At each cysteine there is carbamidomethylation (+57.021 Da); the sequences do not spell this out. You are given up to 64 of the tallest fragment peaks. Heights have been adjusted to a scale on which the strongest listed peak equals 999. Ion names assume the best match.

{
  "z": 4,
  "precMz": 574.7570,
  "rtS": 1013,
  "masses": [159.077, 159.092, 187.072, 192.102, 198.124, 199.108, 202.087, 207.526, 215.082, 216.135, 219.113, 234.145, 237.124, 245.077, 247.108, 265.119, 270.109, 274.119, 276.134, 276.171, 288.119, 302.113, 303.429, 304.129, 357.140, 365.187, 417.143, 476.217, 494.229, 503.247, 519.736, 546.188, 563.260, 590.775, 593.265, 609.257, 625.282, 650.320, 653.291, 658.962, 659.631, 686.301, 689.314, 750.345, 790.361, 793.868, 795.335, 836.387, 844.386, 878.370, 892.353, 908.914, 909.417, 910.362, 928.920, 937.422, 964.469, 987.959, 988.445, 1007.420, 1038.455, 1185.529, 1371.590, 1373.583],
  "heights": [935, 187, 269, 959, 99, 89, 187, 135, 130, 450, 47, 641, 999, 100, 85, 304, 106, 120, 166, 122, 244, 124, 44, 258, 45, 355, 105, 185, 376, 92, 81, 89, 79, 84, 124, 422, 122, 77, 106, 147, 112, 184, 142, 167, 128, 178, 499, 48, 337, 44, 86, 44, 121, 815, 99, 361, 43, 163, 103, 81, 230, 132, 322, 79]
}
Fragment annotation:
234.145  y2 +SK
365.187  y3 +M
494.229  y4 +E
795.335  y6 +WD
910.362  y7 +D
1038.455  y8 +K
519.736  y8 2+
1185.529  y9 +F
593.265  y9 2+
1371.590  y11 +GE
686.301  y11 2+
750.345  y12 2+ +K
793.868  y13 2+ +S
908.914  y15 2+ +ET
937.422  y16 2+ +G
625.282  y16 3+
658.962  y17 3+ +T
159.077  b2 +GT
609.257  b6
844.386  b15 2+
563.260  b15 3+
216.135  y2-H2O
476.217  y4-H2O
892.353  y7-H2O
928.920  y16-NH3 2+
304.129  b3-H2O
187.072  GE internal
237.124  TY-CO internal
245.077  DE internal
247.108  TY-H2O internal
265.119  TY internal
270.109  TGE-H2O internal
274.119  DW-CO internal
276.171  FK internal
288.119  TGE internal
302.113  DW internal
417.143  DWD internal
546.188  DWDE internal
159.092  W immonium
ID: GTYTGETSKGEFKDWDEMSK (firm)
Chemical formula: C99H146N24O37S | Share of listed intensity explained: 76% | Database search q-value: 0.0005 | Neutral mass: 2294.999 Da

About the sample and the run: The protein sample was treated with trypsin for digestion. Which instrument and fragmentation? Q Exactive HF and HCD.